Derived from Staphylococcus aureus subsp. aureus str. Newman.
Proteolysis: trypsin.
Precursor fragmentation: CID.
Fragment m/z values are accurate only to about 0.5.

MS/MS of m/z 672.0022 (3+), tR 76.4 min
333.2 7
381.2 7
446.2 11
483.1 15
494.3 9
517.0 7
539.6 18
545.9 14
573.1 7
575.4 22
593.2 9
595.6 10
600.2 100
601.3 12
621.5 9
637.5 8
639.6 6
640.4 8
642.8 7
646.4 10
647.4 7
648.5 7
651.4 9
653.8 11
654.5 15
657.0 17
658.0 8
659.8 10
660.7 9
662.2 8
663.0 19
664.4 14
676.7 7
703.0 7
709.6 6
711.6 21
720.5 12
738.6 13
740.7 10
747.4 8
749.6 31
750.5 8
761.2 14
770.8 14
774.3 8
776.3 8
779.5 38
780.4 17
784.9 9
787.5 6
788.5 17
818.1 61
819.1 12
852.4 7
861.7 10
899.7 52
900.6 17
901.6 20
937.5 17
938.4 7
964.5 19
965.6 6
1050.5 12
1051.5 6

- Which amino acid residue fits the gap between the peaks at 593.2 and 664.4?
  The observed gap, 71.2, agrees with the residue mass of alanine (A), 71.0.

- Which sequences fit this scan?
  1) SEYHEQYLK[+57.0215]DAVLSFK | 0.85

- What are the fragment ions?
  600.2 y14+++ | 818.1 y13++ | 899.7 y14++ | 779.5 y7+ | 749.6 y12++ | 575.4 y5-H2O+ | 711.6 b11++ | 964.5 y8+ | 780.4 y7+ M+1 | 937.5 b7+ | 483.1 y8++ | 761.2 b12++ | 664.4 y6+ | 1050.5 b8+ | 646.4 b5+ | 494.3 y4+ | 593.2 y5+ | 774.3 b6+ | 938.4 b7+ M+1 | 381.2 y3+ | 965.6 y8+ M+1 | 1051.5 b8+ M+1